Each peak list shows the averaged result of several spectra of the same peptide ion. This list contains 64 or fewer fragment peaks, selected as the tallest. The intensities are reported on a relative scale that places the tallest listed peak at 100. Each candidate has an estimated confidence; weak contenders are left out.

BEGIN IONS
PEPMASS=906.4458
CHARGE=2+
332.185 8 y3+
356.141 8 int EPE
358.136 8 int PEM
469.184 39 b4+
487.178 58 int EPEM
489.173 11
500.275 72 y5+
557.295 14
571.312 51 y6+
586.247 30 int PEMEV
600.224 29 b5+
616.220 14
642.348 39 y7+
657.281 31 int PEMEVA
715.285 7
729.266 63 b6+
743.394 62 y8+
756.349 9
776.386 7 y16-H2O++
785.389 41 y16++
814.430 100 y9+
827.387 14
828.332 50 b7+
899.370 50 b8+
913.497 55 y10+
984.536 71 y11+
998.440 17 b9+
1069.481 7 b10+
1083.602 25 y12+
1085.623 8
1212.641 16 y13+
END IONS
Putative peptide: [Acetyl]-AEPEMEVAVATAAPAGQK
Estimated probability: 99%
Mods: acetylation on the N-terminus; Share of listed intensity explained: 92%; Bonds covered: 12 of 17; Residues the ladder does not order: A1-E2, P3-E4, P14-A15, G16-K18

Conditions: Sample species: Zea mays. Fragmentation by CID.